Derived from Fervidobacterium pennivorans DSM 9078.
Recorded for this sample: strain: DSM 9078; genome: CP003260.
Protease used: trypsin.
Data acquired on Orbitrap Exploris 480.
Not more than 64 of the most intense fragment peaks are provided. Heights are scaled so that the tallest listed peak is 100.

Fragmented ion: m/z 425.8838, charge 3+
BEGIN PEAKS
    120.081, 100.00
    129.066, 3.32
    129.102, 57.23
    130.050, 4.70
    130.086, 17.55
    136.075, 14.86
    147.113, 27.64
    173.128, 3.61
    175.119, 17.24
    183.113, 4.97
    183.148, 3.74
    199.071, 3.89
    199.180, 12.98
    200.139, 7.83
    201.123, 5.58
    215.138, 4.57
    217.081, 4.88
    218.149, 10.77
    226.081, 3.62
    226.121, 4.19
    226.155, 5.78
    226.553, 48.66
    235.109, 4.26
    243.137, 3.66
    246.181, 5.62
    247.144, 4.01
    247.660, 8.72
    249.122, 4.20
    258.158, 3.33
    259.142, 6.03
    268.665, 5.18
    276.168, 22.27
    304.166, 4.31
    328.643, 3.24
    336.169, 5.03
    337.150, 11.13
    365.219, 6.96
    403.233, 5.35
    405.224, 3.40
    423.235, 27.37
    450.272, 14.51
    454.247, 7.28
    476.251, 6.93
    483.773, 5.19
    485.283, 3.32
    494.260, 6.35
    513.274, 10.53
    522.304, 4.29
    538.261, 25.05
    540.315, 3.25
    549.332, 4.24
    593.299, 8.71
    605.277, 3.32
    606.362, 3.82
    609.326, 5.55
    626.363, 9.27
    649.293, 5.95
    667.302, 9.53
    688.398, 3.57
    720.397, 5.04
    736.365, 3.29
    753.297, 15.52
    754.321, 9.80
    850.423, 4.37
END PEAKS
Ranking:
- FKFVSEDFTR (0.99)
Mods: none
Chemical formula: C60H86N14O17
Precursor error: +0.0 ppm
Bond coverage: 6 of 9
Neutral mass: 1274.630 Da
Labelled peaks:
m/z 120.081: F immonium
m/z 175.119: y1
m/z 258.158: b2-H2O
m/z 259.142: b2-NH3
m/z 276.168: b2
m/z 405.224: b3-H2O
m/z 423.235: b3
m/z 522.304: b4
m/z 538.261: y4
m/z 649.293: y5-H2O
m/z 667.302: y5